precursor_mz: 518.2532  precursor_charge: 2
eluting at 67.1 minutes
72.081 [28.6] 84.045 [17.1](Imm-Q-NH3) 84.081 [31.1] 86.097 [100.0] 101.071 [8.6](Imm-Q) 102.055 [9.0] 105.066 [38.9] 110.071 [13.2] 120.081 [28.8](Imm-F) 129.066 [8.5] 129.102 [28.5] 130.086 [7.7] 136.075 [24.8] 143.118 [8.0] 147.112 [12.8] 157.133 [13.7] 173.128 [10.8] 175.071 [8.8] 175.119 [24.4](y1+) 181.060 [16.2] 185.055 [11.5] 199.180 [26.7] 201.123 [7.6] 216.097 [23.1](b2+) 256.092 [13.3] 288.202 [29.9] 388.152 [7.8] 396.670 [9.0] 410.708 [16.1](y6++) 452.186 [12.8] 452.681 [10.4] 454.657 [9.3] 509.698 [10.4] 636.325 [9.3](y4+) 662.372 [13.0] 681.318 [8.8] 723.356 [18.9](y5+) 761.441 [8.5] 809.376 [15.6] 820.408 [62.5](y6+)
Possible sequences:
1) SQPSFQWR: 99%
Modified residues: none
Molecular formula: C47H66N14O13
Precursor error: -1.5 ppm
Share of listed intensity explained: 27%
Bonds covered: 4 of 7
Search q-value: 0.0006
Measured neutral mass: 1034.492 Da
Residues whose order the peaks leave open: S1-Q2, F5-W7

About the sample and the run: Species of origin: Mus musculus. Protease for the digest: trypsin. These are HCD spectra acquired on Q Exactive Plus.